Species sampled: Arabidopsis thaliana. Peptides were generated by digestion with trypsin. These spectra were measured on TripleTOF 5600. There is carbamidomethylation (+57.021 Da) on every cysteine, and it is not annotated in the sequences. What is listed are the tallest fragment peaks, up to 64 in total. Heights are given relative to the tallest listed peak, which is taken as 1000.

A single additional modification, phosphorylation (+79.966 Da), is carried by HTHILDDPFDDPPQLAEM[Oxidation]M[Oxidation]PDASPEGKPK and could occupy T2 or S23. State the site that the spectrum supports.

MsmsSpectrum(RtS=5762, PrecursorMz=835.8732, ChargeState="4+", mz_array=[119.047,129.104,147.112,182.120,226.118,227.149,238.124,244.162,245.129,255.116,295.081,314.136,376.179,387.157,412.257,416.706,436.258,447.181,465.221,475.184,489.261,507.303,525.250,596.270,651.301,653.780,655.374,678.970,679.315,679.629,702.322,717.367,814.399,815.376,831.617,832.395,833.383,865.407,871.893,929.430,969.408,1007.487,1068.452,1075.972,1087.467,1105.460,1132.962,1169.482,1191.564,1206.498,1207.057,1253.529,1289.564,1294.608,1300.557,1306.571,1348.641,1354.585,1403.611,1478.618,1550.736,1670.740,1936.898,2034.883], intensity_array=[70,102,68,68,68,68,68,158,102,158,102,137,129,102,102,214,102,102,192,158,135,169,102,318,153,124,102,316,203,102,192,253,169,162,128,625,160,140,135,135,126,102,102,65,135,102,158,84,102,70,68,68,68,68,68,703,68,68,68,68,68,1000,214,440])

It is on S23, making the peptide HTHILDDPFDDPPQLAEM[Oxidation]M[Oxidation]PDAS[Phospho]PEGKPK. A fit to b7 at 832.395, b11 at 1306.571 and y18 at 2034.883 is obtained with S23 and not with T2.

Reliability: 99%
Peak assignments: y1 at 147.112, y2 at 244.162, y6 at 655.374, y17^2 at 969.408, y18 at 2034.883, y18^3 at 678.970, y20^2 at 1132.962, y21^2 at 1206.498, y28^3 at 1068.452, b3 at 376.179, b4 at 489.261, b4^2 at 245.129, b6 at 717.367, b7 at 832.395, b7^2 at 416.706, b8 at 929.430, b8^2 at 465.221, b10 at 1191.564, b10^2 at 596.270, b11 at 1306.571, b11^2 at 653.780, b12 at 1403.611, b12^2 at 702.322, y4-NH3 at 412.257, y10-H2O at 1087.467, y12-H3PO4^2 at 651.301, y16-H3PO4^2 at 871.893, y18-H3PO4 at 1936.898, b7-H2O at 814.399, precursor-NH3^4 at 831.617, int(PQ) at 226.118